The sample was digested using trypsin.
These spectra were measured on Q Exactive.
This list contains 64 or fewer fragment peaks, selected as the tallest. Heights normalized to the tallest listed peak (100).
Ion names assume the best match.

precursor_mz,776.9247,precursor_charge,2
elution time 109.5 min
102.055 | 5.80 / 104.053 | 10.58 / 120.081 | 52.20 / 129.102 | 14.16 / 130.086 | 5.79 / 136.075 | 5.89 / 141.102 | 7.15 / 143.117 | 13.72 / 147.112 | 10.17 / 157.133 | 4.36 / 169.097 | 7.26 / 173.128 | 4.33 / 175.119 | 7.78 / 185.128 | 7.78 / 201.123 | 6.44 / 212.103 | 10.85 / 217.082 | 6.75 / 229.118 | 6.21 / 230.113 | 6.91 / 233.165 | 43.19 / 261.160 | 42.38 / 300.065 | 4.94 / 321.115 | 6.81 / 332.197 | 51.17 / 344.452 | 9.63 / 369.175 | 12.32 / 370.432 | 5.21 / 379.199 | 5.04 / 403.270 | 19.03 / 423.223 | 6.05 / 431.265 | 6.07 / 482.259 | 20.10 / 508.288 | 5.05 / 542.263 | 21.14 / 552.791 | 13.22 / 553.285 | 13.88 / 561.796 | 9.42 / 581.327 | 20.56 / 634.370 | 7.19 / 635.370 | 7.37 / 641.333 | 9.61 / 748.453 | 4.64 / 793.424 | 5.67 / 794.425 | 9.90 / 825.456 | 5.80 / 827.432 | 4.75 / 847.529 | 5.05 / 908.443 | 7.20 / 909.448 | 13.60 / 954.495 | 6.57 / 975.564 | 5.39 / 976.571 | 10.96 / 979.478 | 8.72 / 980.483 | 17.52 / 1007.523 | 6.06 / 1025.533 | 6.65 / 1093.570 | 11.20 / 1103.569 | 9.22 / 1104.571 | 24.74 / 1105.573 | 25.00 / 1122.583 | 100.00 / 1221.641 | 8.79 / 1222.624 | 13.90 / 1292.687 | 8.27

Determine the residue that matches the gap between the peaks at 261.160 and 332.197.
Gap: 71.037 | Match: alanine (A) | Residue mass: 71.037

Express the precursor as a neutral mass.
Using (m/z − 1.00728) × 2, the mass is 1551.835 Da.

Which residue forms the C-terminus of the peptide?
Residue: lysine (K).

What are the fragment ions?
mz,ion
147.112,y1 +K
379.199,y3 +TM
542.263,y4 +Y
641.333,y5 +V
825.456,y7 +AL
954.495,y8 +E
1025.533,y9 +A
1122.583,y10 +P
561.796,y10(2+)
1221.641,y11 +V
1292.687,y12 +A
261.160,b2 +FL
332.197,b3 +A
431.265,b4 +V
129.102,y1-H2O
130.086,y1-NH3
1007.523,y9-H2O
1104.571,y10-H2O
552.791,y10-H2O(2+)
553.285,y10-NH3(2+)
233.165,a2
403.270,a4
141.102,int. PA-CO
157.133,int. LA-CO
169.097,int. PA
185.128,int. LA
369.175,int. PAEA
482.259,int. PAEAL
581.327,int. PAEALV
102.055,immonium E
104.053,immonium M
120.081,immonium F
136.075,immonium Y
1105.573,y10-H2O M+1

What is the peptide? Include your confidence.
{"FLAVPAEALVYTMK": "99%"}

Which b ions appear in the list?
b2, b3 and b4.

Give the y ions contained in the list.
y1, y3, y4, y5, y7, y8, y9, y10, y11 and y12.

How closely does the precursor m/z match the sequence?
m/z calculated: 776.9258. Resulting error: -1.4 ppm.

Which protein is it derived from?
Glycine--tRNA ligase beta subunit (glyS, P00961, Escherichia coli), residues 269 to 282.